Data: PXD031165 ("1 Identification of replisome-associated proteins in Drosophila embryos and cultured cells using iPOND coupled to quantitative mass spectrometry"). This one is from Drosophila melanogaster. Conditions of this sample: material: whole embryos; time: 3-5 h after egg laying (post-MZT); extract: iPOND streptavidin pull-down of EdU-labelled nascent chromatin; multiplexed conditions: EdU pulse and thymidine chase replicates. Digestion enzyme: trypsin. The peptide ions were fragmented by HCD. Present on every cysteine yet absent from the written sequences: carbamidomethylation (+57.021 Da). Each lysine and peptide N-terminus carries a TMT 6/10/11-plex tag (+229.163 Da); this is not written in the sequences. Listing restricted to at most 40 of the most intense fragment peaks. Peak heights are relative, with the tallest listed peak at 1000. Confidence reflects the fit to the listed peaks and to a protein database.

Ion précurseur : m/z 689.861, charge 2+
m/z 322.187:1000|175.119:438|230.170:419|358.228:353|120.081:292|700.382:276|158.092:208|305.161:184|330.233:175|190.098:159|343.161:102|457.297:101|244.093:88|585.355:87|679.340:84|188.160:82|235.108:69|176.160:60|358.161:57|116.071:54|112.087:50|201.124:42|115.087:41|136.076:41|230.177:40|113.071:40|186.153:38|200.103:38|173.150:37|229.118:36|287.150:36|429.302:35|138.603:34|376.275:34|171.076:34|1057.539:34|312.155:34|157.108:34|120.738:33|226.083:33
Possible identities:
1) QVQDIEDFR (confident)
Modified residues: only the fixed ones
Molecular formula: C57[13C]4H96N15[15N]O20
Cleavages seen: 6 of 8
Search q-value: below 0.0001
Taxon: Drosophila melanogaster
Neutral mass: 1377.707 Da
Stretches of unproven order: I5-D7
Peak assignments: R-NH3 immonium = 112.087, F immonium = 120.081, y1-H2O = 157.108, y1-NH3 = 158.092, y1 = 175.119, internal-DI-CO = 201.124, internal-DI = 229.118, whole tag = 230.170, internal-QD = 244.093, y2-NH3 = 305.161, y2 = 322.187, a1 = 330.233, internal-VQD = 343.161, internal-DIE = 358.161, b1 = 358.228, a2 = 429.302, b2 = 457.297, b3 = 585.355, y5 = 679.340, b4 = 700.382, b7 = 1057.539